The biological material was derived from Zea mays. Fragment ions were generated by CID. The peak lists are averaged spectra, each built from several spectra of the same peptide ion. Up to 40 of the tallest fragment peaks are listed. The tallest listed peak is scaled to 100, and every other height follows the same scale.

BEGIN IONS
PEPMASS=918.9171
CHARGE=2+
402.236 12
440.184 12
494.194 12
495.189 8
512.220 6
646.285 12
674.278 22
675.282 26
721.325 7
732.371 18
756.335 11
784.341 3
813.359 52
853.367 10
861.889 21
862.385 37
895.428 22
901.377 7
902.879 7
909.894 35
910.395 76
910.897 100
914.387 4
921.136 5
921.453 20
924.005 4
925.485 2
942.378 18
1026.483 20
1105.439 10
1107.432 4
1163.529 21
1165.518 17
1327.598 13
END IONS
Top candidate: NPNNAYHMYC[Carbamidomethyl]GIVQR
Conf.: 99%
Modifications: carbamidomethylation on C10 | Monoisotopic mass: 1835.8196 Da | Explained intensity: 82% | Residues whose order the peaks leave open: A5-Y6, C10-I12, V13-R15
Peak identities: 402.236: y3+ +VQR; 732.371: y6+ +C[Carbamidomethyl]GI; 895.428: y7+ +Y; 1026.483: y8+ +M; 1163.529: y9+ +H; 756.335: y12++ +NAY; 813.359: y13++ +N; 861.889: y14++ +P; 440.184: b4+; 674.278: b6+ +AY; 942.378: b8+ +HM; 1105.439: b9+ +Y; 853.367: y14-NH3++; 494.194: b5-NH3+; 646.285: a6+; 914.387: a8+; 909.894: parent-H2O++; 910.395: parent-NH3++; 495.189: b5-NH3+ iso1; 862.385: y14++ iso1; 910.897: parent-NH3++ iso1